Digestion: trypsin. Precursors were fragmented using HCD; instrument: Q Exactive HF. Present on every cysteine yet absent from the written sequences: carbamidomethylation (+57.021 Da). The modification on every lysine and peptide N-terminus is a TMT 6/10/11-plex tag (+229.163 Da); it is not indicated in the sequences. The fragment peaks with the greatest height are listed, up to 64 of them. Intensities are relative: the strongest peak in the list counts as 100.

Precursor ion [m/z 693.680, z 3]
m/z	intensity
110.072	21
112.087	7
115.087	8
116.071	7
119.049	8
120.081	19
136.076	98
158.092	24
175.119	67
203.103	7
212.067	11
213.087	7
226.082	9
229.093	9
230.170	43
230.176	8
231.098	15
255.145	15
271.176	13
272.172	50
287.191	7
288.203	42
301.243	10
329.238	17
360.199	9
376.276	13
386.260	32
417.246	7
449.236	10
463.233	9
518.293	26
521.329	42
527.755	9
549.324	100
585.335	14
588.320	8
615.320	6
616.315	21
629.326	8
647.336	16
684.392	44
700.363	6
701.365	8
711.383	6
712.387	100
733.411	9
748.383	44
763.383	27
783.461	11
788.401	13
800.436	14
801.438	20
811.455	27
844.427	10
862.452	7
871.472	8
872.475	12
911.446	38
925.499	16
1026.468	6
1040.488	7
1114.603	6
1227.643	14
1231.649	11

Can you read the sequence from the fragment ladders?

The 3+ precursor at m/z 693.680 corresponds to a neutral mass of 2078.018 Da.

The y ions, taken from the C-terminus, build up from water plus a proton (19.018):
y1 175.119: +156.101 = R
y2 288.203: +113.084 = L/I
y3 417.246: +129.043 = E
y4 518.293: +101.047 = T
y5 647.336: +129.043 = E
y6 748.383: +101.047 = T
y7 911.446: +163.063 = Y
y8 1040.488: +129.042 = E
Delta (MH+ - last y): 1038.54 = a gap, not read here

In the b series, reading runs from the N-terminus and begins at a proton (1.007):
b1 329.238: +328.231 = V with the terminal +229.16
b2 386.260: +57.022 = G
b3 549.324: +163.064 = Y
b4 712.387: +163.063 = Y
b5 811.455: +99.068 = V
b6 925.499: +114.044 = N

b 925.499 plus y 1040.488 differs from the neutral mass plus two protons by 114.05 = N

Match = VGYYVNNEYTETELR, mass (calc.) = 2078.016 Da. The masses do not tell L from I, so that choice is not read from the ladders.

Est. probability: 0.99
Annotation:
112.087	imm R-NH3
136.076	imm Y
158.092	y1-NH3+
175.119	y1+
203.103	TE-CO internal
213.087	TE-H2O internal
229.093	NN internal
230.170	tag ion
231.098	TE internal
271.176	y2-NH3+
288.203	y2+
301.243	a1+
329.238	b1+
386.260	b2+
417.246	y3+
518.293	y4+
521.329	a3+
549.324	b3+
629.326	y5-H2O+
647.336	y5+
684.392	a4+
712.387	b4+
748.383	y6+
783.461	a5+
811.455	b5+
911.446	y7+
925.499	b6+
1040.488	y8+